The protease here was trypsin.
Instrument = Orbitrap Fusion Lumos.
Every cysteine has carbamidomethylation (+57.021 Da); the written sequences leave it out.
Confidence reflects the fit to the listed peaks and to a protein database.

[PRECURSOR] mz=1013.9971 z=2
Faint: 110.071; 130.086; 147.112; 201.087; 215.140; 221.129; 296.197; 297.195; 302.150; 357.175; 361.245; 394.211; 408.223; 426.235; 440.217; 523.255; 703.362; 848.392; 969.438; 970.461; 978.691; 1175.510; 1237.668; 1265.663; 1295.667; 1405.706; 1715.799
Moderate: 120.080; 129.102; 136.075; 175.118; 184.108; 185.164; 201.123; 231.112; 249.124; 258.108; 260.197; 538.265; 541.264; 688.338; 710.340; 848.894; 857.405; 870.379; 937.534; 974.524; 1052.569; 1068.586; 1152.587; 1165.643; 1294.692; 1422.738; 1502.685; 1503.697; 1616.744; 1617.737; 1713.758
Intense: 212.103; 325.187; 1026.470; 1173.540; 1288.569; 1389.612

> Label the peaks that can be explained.
- immonium F, 120.080
- y1, 175.118
- int. PN-CO, 184.108
- b2, 201.123
- int. PN, 212.103
- int. LT, 215.140
- b3-H2O, 296.197
- int. IPN, 325.187
- int. PNLT, 426.235
- y4, 538.265
- int. PNLTD, 541.264
- y6, 710.340
- y15-H2O++, 848.392
- y15-NH3++, 848.894
- y15++, 857.405
- y7, 870.379
- y8, 969.438
- y9, 1026.470
- y10, 1173.540
- y11, 1288.569
- y12, 1389.612
- y13, 1502.685
- y13 isotope, 1503.697
- y14, 1616.744
- y14 isotope, 1617.737
- y15, 1713.758

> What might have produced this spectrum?
LSIPNLTDFGVCATSFER
Reliability: near certain
Alternative assignments: none found
Apparently also in the isolation window: FTAEGVQEIDYKDVATLK, charge 2, m/z 1014.02; its peaks: y1 147.112, b2 249.124, y2 260.197, y3 361.245, y8 937.534, y9 1052.569, y10 1165.643, y11 1294.692